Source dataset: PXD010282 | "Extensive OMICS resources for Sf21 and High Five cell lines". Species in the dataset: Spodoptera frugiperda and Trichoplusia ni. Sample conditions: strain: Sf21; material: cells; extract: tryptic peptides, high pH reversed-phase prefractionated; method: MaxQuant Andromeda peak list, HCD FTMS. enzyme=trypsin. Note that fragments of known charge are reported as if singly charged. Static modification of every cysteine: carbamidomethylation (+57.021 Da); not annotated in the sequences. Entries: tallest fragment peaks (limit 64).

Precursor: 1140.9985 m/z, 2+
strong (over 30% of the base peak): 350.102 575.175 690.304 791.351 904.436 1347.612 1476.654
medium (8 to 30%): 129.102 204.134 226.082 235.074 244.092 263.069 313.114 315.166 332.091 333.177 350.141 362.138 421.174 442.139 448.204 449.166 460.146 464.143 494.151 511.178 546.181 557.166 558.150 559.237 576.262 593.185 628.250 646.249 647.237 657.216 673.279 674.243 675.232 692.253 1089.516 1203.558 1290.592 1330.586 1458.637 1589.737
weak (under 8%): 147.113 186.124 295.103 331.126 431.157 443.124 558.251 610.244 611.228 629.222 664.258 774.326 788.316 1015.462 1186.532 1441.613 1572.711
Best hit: ENSM[+15.9949]DVIEGSNGQLTNQDEGK
Est. probability: 99%
Alternatives: none close
PTMs: oxidation on M4
Error: +0.5 ppm
Cleavages seen: 17 of 20
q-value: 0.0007
Neutral mass: 2279.982 Da
Residues the ladder does not order: E1-N2, M4-D5, G12-Q13
Matched peaks: 129.102 y1-H2O, 147.113 y1, 186.124 y2-H2O, 204.134 y2, 226.082 b2-H2O, 235.074 int(SM[+15.9949]), 244.092 b2, 263.069 int(M[+15.9949]D), 313.114 b3-H2O, 315.166 y3-H2O, 331.126 b3, 332.091 int(SM[+15.9949]D-H2O), 333.177 y3, 350.102 int(SM[+15.9949]D), 362.138 int(M[+15.9949]DV), 448.204 y4, 460.146 b4-H2O, 464.143 int(NSM[+15.9949]D), 558.251 y5-H2O, 559.237 y5-NH3, 575.175 b5-H2O, 576.262 y5, 593.185 b5, 664.258 a6, 673.279 y6-NH3, 674.243 b6-H2O, 675.232 b6-NH3, 690.304 y6, 692.253 b6, 774.326 y7-NH3, 788.316 b7-NH3, 791.351 y7, 904.436 y8, 1015.462 y9-NH3, 1089.516 y10, 1186.532 y11-NH3, 1203.558 y11, 1290.592 y12, 1330.586 y13-NH3, 1347.612 y13, 1458.637 y14-H2O, 1476.654 y14, 1572.711 y15-NH3, 1589.737 y15